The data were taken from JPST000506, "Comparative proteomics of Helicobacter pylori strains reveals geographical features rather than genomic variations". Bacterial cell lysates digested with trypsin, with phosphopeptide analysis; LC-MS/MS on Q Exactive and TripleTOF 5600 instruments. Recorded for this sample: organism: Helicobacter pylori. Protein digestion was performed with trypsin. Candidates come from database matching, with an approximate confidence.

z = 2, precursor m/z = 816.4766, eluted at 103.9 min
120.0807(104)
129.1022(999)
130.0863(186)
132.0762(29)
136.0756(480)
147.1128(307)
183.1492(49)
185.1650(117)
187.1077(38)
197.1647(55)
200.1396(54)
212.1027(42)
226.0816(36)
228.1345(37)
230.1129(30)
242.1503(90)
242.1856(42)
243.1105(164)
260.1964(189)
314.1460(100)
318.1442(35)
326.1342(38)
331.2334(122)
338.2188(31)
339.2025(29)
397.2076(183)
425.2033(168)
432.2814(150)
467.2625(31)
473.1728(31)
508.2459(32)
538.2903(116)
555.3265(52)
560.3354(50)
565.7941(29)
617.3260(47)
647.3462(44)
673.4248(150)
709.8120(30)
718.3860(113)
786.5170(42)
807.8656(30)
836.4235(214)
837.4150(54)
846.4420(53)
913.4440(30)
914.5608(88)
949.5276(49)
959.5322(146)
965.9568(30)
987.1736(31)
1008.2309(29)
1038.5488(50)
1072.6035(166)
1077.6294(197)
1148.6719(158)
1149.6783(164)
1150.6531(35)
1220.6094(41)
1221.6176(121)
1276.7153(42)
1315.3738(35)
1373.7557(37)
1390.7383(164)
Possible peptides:
- KLNQAYQILQTALK	0.55
- KINQAYQILQTALK	0.40
Observed mass: 1630.939 Da
Interpreted peaks (best match): y1 = 147.1128 | y2 = 260.1964 | y3 = 331.2334 | y4 = 432.2814 | y5 = 560.3354 | y6 = 673.4248 | y7 = 786.5170 | y8 = 914.5608 | y9 = 1077.6294 | y10 = 1148.6719 | y11 = 1276.7153 | b2 = 242.1856 | b5 = 555.3265 | b6 = 718.3860 | b7 = 846.4420 | b8 = 959.5322 | b9 = 1072.6035 | y1-18 = 129.1022 | y1-17 = 130.0863 | y12-17 = 1373.7557 | b3-18 = 338.2188 | b3-17 = 339.2025 | b4-17 = 467.2625 | b5-17 = 538.2903 | int LN-28 = 200.1396 | int QT-18 = 212.1027 | int LN = 228.1345 | int QT = 230.1129 | int QI = 242.1503 | int NQ = 243.1105 | int NQA = 314.1460 | imm Y = 136.0756 | y10 isotope = 1149.6783